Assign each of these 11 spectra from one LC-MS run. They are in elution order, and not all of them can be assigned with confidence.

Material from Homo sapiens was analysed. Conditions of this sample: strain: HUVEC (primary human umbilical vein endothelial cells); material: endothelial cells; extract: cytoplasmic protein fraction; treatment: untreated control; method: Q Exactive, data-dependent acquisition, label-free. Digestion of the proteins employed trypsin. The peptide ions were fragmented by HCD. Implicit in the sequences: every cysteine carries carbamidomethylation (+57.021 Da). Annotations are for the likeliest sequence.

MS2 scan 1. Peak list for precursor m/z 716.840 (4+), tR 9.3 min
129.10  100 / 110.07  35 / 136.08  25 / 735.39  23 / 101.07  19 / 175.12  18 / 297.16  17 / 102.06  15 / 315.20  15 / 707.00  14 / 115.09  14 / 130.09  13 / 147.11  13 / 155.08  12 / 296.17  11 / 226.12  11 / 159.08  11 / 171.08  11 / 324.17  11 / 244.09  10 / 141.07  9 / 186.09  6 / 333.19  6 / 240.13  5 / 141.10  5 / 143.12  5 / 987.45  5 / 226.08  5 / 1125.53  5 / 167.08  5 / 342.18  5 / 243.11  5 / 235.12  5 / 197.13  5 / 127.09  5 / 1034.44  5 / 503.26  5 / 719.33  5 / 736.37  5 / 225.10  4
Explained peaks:
ion	m/z
y_1 +K	147.11
y_3 +PA	315.20
y_7	735.39
y_11	1125.53
b_2 +QG	186.09
b_3 +G	243.11
b_4 +V	342.18
y_1-H2O	129.10
y_1-NH3	130.09
b_3-H2O	225.10
b_3-NH3	226.08
b_4-H2O	324.17
a_1	101.07
immonium E	102.06
immonium H	110.07
Proposed sequence: QGGVPGPESSKESSPSVQDSTSPGEHPAK as its M+1 isotope
Assignment confidence: probable, 90%
Competing matches: none close
Protein match: Rho GTPase-activating protein 31 (ARHGAP31, Q2M1Z3); Location: 1059-1087; Order not shown by the fragments: Q1-G2, P5-Q18, D19-S22, P23-H26, P27-A28

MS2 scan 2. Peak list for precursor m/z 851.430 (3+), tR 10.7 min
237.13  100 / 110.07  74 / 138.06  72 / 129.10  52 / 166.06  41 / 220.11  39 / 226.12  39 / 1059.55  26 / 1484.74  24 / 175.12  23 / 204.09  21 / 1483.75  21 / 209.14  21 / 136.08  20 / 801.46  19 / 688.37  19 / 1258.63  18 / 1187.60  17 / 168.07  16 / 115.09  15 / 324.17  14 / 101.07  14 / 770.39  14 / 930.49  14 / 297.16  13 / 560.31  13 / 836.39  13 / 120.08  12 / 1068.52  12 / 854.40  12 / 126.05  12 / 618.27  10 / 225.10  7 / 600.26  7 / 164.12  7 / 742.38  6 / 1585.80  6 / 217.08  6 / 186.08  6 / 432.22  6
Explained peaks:
ion	m/z
y_1 +R	175.12
y_3 +QE	432.22
y_4 +K	560.31
y_5 +Q	688.37
y_6 +L	801.46
y_7 +E	930.49
y_8 +E	1059.55
y_9 +Q	1187.60
y_10 +A	1258.63
y_12 +PQ	1483.75
y_12²⁺	742.38
b_2 +VH	237.13
b_3 +S	324.17
b_8	854.40
b_10 +IT	1068.52
b_8-H2O	836.39
a_2	209.14
int(SE)	217.08
int(HS)	225.10
int(PQ)	226.12
int(PQA)	297.16
immonium Q	101.07
immonium H	110.07
y_12 iso1	1484.74
Proposed sequence: VHSESDKAITPQAQEELQKQER as its M+1 isotope
Assignment confidence: probable, 90%
Competing matches: none close
Protein match: A-kinase anchor protein 12 (AKAP12, Q02952); Location: 1751-1772; Order not shown by the fragments: V1-H2, E4-A8, I9-T10, P11-Q12, Q20-E21

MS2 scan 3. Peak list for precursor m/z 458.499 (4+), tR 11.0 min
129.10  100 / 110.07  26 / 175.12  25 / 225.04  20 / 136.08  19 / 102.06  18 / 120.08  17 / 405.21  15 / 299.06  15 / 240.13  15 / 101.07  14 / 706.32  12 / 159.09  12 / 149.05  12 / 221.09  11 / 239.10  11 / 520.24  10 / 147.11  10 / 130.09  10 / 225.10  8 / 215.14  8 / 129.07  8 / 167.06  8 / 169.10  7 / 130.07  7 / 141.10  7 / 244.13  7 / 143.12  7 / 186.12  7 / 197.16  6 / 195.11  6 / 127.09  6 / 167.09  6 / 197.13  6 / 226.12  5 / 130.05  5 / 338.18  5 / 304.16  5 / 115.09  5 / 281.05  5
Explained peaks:
ion	m/z
y_1 +R	175.12
y_2 +E	304.16
y_3 +T	405.21
y_4 +D	520.24
y_5 +W	706.32
immonium Q	101.07
immonium E	102.06
immonium W	159.09
Proposed sequence: KIEKEIQQKWDTER
Assignment confidence: probable, 90%
Competing matches: none close
Protein match: Leucine--tRNA ligase, cytoplasmic (LARS1, Q9P2J5); Location: 15-28; Order not shown by the fragments: K1-K9

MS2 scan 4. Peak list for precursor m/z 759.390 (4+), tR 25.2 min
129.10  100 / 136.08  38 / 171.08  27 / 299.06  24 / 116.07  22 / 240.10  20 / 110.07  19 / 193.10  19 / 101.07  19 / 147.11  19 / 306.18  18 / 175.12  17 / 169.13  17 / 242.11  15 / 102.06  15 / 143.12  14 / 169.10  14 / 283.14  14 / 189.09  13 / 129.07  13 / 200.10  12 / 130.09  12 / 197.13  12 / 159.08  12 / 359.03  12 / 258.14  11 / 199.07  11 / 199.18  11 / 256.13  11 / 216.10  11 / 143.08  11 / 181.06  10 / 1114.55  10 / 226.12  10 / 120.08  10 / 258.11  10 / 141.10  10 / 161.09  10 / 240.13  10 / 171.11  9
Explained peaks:
ion	m/z
y_1 +K	147.11
y_10	1114.55
b_2 +ST	189.09
y_1-H2O	129.10
y_1-NH3	130.09
y_2-H2O	258.14
b_2-H2O	171.08
b_3-H2O	242.11
a_2	161.09
int(PAS)	256.13
immonium Q	101.07
immonium E	102.06
immonium H	110.07
Proposed sequence: STAQQ[Deamidated]ELDGKPASPTPVIVASHTANKEEK
Assignment confidence: outside chance, 25%
Competing matches: STAQ[Deamidated]QELDGKPASPTPVIVASHTANKEEK, outside chance, 20%; STAQQELDGKPASPTPVIVASHTANKEEK as its M+1 isotope, outside chance, 10%; other, uncertain, 45%

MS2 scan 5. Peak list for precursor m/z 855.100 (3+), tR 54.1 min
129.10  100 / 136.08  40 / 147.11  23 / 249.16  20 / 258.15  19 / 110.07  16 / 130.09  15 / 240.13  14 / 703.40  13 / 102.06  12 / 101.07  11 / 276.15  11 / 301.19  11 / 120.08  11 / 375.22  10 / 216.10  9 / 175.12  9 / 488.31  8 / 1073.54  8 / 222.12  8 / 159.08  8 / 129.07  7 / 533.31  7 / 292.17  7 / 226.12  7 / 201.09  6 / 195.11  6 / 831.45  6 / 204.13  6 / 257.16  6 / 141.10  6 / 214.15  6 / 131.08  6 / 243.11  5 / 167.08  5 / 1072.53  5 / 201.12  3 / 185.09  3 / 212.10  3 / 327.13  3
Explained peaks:
ion	m/z
y_1 +K	147.11
y_2 +E	276.15
y_3 +V	375.22
y_4 +L	488.31
y_6 +SQ	703.40
y_7 +Q	831.45
y_9 +NQ	1073.54
b_4	533.31
y_1-H2O	129.10
y_1-NH3	130.09
y_2-H2O	258.15
a_2	249.16
immonium Q	101.07
immonium E	102.06
immonium Y	136.08
Proposed sequence: LYKQLDDKDEEINQQSQLVEK
Assignment confidence: probable, 90%
Competing matches: none close
Protein match: Kinesin-1 heavy chain (KIF5B, P33176); Location: 428-448; Order not shown by the fragments: L1-Q4, L5-I12, N13-Q14, S16-Q17

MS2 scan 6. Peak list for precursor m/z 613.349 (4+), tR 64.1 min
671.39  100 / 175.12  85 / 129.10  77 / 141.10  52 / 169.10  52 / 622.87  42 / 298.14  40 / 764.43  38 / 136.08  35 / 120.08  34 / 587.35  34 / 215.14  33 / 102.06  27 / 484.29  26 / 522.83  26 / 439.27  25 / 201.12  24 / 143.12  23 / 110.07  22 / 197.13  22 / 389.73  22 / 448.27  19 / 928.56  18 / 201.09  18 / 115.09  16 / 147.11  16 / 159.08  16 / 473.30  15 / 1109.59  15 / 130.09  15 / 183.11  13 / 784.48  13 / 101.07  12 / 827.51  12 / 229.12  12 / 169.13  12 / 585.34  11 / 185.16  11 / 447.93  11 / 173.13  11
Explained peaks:
ion	m/z
y_1 +R	175.12
y_8²⁺	473.30
y_9²⁺ +V	522.83
y_10²⁺ +E	587.35
y_11²⁺ +A	622.87
y_12²⁺ +P	671.39
y_12³⁺	447.93
y_14²⁺ +GE	764.43
b_10	1109.59
y_7-NH3	827.51
y_8-NH3	928.56
a_1	102.06
a_2	215.14
int(PA-CO)	141.10
int(PA)	169.10
int(VT-CO)	173.13
int(VT-H2O)	183.11
int(AE)	201.09
int(VT)	201.12
int(EV)	229.12
int(EPA)	298.14
Proposed sequence: ELKREPAVGEPAEVTTTVLVRR
Assignment confidence: probable, 90%
Competing matches: none close
Protein match: Intercellular adhesion molecule 1 (ICAM1, P05362); Location: 156-177; Order not shown by the fragments: E1-V8, G9-E10, T15-R21

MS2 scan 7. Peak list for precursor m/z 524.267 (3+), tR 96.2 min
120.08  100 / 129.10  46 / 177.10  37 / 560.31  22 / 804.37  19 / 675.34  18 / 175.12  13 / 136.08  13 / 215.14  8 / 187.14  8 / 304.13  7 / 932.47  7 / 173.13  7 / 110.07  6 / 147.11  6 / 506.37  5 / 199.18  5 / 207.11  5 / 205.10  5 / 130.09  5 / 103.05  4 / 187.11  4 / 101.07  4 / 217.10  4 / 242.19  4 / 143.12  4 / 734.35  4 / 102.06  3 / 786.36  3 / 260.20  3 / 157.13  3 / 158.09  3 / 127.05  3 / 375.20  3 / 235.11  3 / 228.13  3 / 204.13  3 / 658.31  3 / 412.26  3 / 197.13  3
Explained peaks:
ion	m/z
y_1 +R	175.12
y_5	560.31
y_6 +N[Deamidated]	675.34
y_8 +KE	932.47
b_2 +GF	205.10
y_1-NH3	158.09
y_6-NH3	658.31
b_7-H2O²⁺	375.20
a_2	177.10
int(FS-CO)	207.11
int(FS-H2O)	217.10
int(FS)	235.11
int(LK)	242.19
immonium Q	101.07
immonium E	102.06
immonium F	120.08
Proposed sequence: GFFSSLKEN[Deamidated]GSQLR
Assignment confidence: probable, 90%
Competing matches: none close
Protein match: Endoplasmic reticulum aminopeptidase 1 (ERAP1, Q9NZ08); Location: 893-906; Order not shown by the fragments: G1-F2, F3-L6, K7-E8, G10-L13

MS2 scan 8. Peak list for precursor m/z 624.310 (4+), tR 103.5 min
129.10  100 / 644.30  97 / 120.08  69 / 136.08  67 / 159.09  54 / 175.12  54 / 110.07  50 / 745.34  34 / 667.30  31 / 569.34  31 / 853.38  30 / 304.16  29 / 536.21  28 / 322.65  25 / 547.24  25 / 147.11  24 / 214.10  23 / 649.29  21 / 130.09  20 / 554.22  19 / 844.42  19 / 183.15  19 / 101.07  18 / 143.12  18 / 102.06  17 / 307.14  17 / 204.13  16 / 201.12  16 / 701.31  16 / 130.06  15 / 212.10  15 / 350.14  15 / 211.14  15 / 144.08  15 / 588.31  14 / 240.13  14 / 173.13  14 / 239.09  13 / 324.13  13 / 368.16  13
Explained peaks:
ion	m/z
y_1 +R	175.12
y_2 +E	304.16
y_4 +NE	547.24
y_5 +P	644.30
y_5²⁺	322.65
y_6 +T	745.34
y_7 +V	844.42
b_3 +ETH	368.16
b_5 +AD	554.22
b_6 +L	667.30
b_7 +W	853.38
b_3-H2O	350.14
b_5-H2O	536.21
b_6-H2O	649.29
a_1	102.06
int(VT-CO)	173.13
int(PL-CO)	183.15
int(VT)	201.12
int(PL)	211.14
int(PN)	212.10
int(HAD)	324.13
int(PAKQY)	588.31
immonium Q	101.07
immonium H	110.07
immonium Y	136.08
immonium W	159.09
Proposed sequence: ETHADLWPAKQYPLVTPNEER
Assignment confidence: probable, 90%
Competing matches: none close
Protein match: Coatomer subunit beta' (COPB2, P35606); Location: 813-833; Order not shown by the fragments: E1-H3, A4-D5, P8-L14, N18-E19

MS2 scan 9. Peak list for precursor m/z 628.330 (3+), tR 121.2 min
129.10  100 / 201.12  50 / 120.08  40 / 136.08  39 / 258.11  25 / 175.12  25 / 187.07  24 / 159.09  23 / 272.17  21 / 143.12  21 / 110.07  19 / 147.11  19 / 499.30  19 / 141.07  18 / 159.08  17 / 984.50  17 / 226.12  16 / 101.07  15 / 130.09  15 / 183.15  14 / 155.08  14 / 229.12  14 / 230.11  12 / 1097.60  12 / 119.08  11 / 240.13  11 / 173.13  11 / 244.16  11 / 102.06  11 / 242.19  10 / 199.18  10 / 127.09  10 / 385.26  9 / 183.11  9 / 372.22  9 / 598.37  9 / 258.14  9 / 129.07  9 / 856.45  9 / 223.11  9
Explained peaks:
ion	m/z
y_1 +R	175.12
y_2 +P	272.17
y_3 +I	385.26
y_5 +NV	598.37
y_7 +EE	856.45
y_8 +Q	984.50
y_9 +I	1097.60
b_2 +AD	187.07
b_3 +A	258.11
a_2	159.08
a_3	230.11
immonium Q	101.07
immonium E	102.06
immonium W	159.09
Proposed sequence: ADAVWNKIQEENVIPR as its M+1 isotope
Assignment confidence: uncertain, 45%
Competing matches: ADAVWN[Deamidated]KIQEENVIPR, uncertain, 45%
Protein match: Leucine-rich PPR motif-containing protein, mitochondrial (LRPPRC, P42704); Location: 974-989

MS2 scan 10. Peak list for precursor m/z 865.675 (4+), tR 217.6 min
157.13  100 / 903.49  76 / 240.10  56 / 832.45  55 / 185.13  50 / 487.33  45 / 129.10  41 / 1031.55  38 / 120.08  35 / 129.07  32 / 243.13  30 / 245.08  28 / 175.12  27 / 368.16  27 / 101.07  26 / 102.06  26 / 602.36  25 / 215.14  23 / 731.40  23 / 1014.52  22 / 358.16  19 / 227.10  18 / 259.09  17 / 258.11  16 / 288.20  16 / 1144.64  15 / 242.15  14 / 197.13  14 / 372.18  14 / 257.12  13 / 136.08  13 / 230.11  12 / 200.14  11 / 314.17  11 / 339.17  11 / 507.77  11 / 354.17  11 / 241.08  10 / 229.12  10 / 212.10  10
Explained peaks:
ion	m/z
y_1 +R	175.12
y_2 +L	288.20
y_4 +AK	487.33
y_5 +D	602.36
y_6 +E	731.40
y_7 +T	832.45
y_8 +A	903.49
y_9 +Q	1031.55
y_10 +L	1144.64
y_9-NH3	1014.52
y_9-NH3²⁺	507.77
b_3-H2O	339.17
a_2	200.14
int(LEE-H2O)	354.17
int(VEE)	358.16
int(LEE)	372.18
immonium Q	101.07
immonium E	102.06
Proposed sequence: [Carbamyl]-ALEQQVEEMKTQLEELEDELQATEDAKLR
Assignment confidence: favoured, 70%
Competing matches: ALEQQVEEMK[Carbamyl]TQLEELEDELQATEDAKLR, outside chance, 15%
Protein match: Myosin-9 (MYH9, P35579); Location: 1529-1557

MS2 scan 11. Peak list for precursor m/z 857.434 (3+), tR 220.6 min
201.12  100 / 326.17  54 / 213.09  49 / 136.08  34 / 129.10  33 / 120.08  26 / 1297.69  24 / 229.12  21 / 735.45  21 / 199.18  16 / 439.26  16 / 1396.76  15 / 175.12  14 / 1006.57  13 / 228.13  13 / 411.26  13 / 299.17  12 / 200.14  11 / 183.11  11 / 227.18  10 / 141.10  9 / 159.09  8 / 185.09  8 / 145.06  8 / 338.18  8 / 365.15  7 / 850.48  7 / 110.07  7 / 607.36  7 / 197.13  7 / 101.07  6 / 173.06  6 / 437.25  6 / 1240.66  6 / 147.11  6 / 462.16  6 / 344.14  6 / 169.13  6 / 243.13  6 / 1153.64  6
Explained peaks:
ion	m/z
y_1 +R	175.12
y_2 +Y	338.18
y_3 +V	437.25
y_5 +AV	607.36
y_6 +K	735.45
y_7 +D	850.48
y_9 +GV	1006.57
y_10 +F	1153.64
y_11 +S	1240.66
y_12 +G	1297.69
y_13 +V	1396.76
b_2 +DL	229.12
b_3 +D	344.14
a_2	201.12
int(GS)	145.06
int(DG)	173.06
int(PD-CO)	185.09
int(LI-CO)	199.18
int(KA)	200.14
int(PD)	213.09
int(LI)	227.18
int(PDL)	326.17
int(PDLI)	439.26
immonium F	120.08
immonium Y	136.08
Proposed sequence: DLDGN[Deamidated]GYPDLIVGSFGVDKAVVYR
Assignment confidence: favoured, 80%
Competing matches: DLDGNGYPDLIVGSFGVDKAVVYR as its M+1 isotope, outside chance, 15%
Protein match: Integrin alpha-5 (ITGA5, P08648); Location: 465-488